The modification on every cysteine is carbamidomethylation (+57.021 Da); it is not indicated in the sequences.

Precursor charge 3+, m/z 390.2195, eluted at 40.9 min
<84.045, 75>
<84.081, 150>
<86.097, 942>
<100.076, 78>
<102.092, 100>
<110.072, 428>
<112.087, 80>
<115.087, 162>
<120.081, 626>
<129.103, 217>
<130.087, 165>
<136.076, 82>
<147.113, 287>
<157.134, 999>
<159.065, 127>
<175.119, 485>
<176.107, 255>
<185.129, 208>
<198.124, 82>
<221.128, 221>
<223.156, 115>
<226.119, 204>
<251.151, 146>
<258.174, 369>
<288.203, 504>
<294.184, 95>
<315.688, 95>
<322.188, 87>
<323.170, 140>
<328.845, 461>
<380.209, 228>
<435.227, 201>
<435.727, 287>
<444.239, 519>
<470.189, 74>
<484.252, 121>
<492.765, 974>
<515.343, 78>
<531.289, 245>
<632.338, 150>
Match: AIPQEDAIRR - 0.99
Modified residues: none | Chemical formula: C49H85N17O16 | Calculated mass: 1167.6360 Da | Error: +0.6 ppm | Matched intensity: 58% | Backbone bonds with an ion: 6 of 9 | Protein: Nuclear anchorage protein 1 (anc-1, Q9N4M4) | Organism: Caenorhabditis elegans | Neutral mass: 1167.637 Da | Order not fixed by the main ion series: A1-I2, A7-R9
Peak identities:
- 84.05: E-H2O immonium
- 86.10: L/I immonium
- 112.09: R-NH3 immonium
- 157.13: a2
- 175.12: y1
- 185.13: b2
- 198.12: internal PQ-CO
- 226.12: internal PQ
- 258.17: y4++
- 315.69: y5++
- 328.85: y8+++
- 380.21: y6++
- 435.73: y7-NH3++
- 444.24: y7++
- 470.19: internal PQED
- 484.25: y8-NH3++
- 492.77: y8++
- 515.34: y4

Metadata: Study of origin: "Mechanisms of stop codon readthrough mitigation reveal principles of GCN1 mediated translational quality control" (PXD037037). The study's record names Caenorhabditis elegans and Homo sapiens. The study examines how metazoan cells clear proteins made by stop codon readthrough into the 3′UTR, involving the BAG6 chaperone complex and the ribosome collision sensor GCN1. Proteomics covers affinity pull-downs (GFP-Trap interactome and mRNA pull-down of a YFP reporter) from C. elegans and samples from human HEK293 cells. Digest: trypsin. Acquisition: HCD on Q Exactive HF.